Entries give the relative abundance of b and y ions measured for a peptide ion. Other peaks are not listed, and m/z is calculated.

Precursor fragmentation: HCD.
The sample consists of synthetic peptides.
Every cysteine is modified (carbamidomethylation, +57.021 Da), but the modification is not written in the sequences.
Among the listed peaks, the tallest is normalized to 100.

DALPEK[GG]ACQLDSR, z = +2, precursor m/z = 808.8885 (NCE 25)
187.071 4 b2
262.151 5 y2
300.155 3 b3
377.178 2 y3
490.262 1 y4
546.267 1 y8 2+
618.321 1 y5
659.314 100 y10 2+
715.856 13 y11 2+
751.375 1 y12 2+
768.389 1 b6
778.351 4 y6
839.426 1 b7
849.388 6 y7
1091.526 3 y8
1220.569 1 y9
1317.622 15 y10
1355.626 2 b11

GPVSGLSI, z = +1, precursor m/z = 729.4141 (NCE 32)
132.102 5 y1
155.081 97 b2
219.134 84 y2
254.150 73 b3
332.218 8 y3
341.182 78 b4
389.239 3 y4
398.203 56 b5
476.271 30 y5
511.287 100 b6
598.320 36 b7
672.393 10 y7

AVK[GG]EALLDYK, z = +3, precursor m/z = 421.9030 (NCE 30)
147.113 31 y1
171.113 17 b2
207.129 3 b3 2+
269.647 5 y4 2+
271.650 1 b4 2+
307.169 1 b5 2+
310.176 100 y2
326.189 2 y5 2+
413.251 9 b3
425.203 50 y3
538.287 64 y4
542.293 8 b4
547.298 5 y8 2+
613.330 15 b5
651.371 26 y5
722.408 17 y6
726.414 6 b6
851.451 9 y7

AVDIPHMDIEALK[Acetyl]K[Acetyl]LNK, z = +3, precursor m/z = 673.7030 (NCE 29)
147.113 15 y1
171.113 49 b2
261.156 32 y2
286.140 38 b3
357.729 9 y5 2+
374.240 18 y3
399.224 10 b4
414.271 12 y6 2+
449.790 8 y7 2+
544.345 38 y4
561.268 5 b10 2+
596.787 2 b11 2+
714.451 58 y5
738.382 6 b13 2+
762.416 12 y12 2+
764.376 2 b7
810.943 100 y13 2+
827.535 32 y6
867.485 11 y14 2+
879.403 11 b8
898.572 34 y7
924.998 59 y15 2+
974.532 5 y16 2+
992.487 13 b9
1027.615 15 y8
1121.530 20 b10
1140.699 3 y9
1192.567 23 b11
1255.726 11 y10
1305.651 10 b12
1386.766 11 y11
1475.756 6 b13

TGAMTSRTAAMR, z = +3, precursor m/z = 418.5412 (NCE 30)
159.076 27 b2
175.119 14 y1
230.114 7 b3
306.159 1 y2
377.197 2 y3
396.711 8 y7 2+
447.235 32 y8 2+
448.234 4 y4
512.755 50 y9 2+
548.273 60 y10 2+
549.281 12 y5
576.784 100 y11 2+

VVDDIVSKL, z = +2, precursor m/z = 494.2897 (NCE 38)
132.102 23 y1
199.144 49 b2
260.197 64 y2
314.171 8 b3
347.229 100 y3
429.198 16 b4
446.297 36 y4
542.282 5 b5
559.381 16 y5
674.408 10 y6
789.435 41 y7
888.504 16 y8

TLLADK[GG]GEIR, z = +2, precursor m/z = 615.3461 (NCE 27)
175.119 8 y1
215.139 72 b2
288.203 14 y2
328.223 24 b3
399.260 6 b4
416.220 5 y6 2+
417.246 2 y3
451.738 12 y7 2+
474.267 20 y4
508.280 83 y8 2+
514.287 5 b5
564.822 8 y9 2+
716.405 22 y5
756.425 5 b6
813.446 2 b7
831.432 51 y6
902.469 100 y7
942.489 3 b8
1015.553 83 y8
1055.573 2 b9

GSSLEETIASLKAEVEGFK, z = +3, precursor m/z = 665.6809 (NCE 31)
145.061 8 b2
147.113 14 y1
232.093 5 b3
294.181 4 y2
345.177 2 b4
351.203 9 y3
454.248 2 y8 2+
480.245 4 y4
554.306 10 y10 2+
579.314 6 y5
589.824 17 y11 2+
608.825 2 b12 2+
644.343 2 b13 2+
646.366 15 y12 2+
696.890 32 y13 2+
708.356 5 y6
761.412 66 y14 2+
779.393 16 y7
825.933 100 y15 2+
882.475 23 y16 2+
907.488 12 y8
925.991 20 y17 2+
969.507 2 y18 2+
1020.572 7 y9
1107.604 15 y10
1178.642 17 y11
1291.726 3 y12